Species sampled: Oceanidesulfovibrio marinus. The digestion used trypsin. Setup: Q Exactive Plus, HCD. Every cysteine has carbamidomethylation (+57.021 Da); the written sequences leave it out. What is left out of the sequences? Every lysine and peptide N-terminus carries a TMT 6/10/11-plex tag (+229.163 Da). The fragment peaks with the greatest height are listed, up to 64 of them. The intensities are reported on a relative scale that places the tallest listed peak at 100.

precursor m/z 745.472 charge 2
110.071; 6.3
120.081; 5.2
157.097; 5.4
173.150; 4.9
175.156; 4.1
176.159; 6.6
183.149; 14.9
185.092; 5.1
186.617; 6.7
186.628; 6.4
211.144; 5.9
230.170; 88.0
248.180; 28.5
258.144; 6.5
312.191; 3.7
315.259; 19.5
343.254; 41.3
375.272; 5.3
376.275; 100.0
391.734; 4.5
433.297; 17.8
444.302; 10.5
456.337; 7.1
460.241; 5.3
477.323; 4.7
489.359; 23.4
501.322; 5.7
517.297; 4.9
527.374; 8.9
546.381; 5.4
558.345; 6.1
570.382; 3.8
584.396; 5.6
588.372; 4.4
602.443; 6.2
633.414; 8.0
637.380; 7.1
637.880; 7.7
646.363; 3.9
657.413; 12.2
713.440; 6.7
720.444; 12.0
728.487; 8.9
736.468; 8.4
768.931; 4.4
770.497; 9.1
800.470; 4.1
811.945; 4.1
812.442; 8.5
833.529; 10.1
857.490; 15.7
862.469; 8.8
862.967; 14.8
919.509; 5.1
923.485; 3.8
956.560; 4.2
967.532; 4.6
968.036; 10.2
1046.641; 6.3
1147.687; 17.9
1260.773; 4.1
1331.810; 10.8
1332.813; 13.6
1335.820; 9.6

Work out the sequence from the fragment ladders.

Precursor m/z = 745.472, charge = 2+, neutral mass = 1488.929 Da.

The y ladder begins at 19.018 (water plus a proton) and is read from the C-terminus:
y1 376.275: +357.257 = K(+229.16)
y2 433.297: +57.022 = G
y3 546.381: +113.084 = L/I
y4 633.414: +87.033 = S
y5 720.444: +87.030 = S
y6 833.529: +113.085 = L/I
y? 1046.641: +213.112 = a gap consistent with G + R, or N + V
y? 1147.687: +101.046 = T
How far from the last y ion to MH+? 342.25 = L/I with the terminal +229.16

b ladder as read from the N-terminus, with a proton (1.007) as the base:
b1 343.254: +342.247 = L/I with the terminal +229.16
b2 444.302: +101.048 = T
b3 501.322: +57.020 = G
b4 558.345: +57.023 = G
b5 657.413: +99.068 = V
b6 770.497: +113.084 = L/I

Record: peptide ITGGVLSSLGK, matched; mass 1488.928 Da, calculated. The steps do not tell L from I, so the letters chosen there are not shown by the ladders.

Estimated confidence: 0.99
Peak identities:
tag ion	230.170
int(SLG)	258.144
a(1)	315.259
b(1)	343.254
y(1)	376.275
y(2)	433.297
b(2)	444.302
b(3)	501.322
y(3)	546.381
b(4)	558.345
y(4)	633.414
b(5)	657.413
y(5)	720.444
parent-H2O^2	736.468
b(6)	770.497
y(6)	833.529
y(9)	1046.641
y(10)	1147.687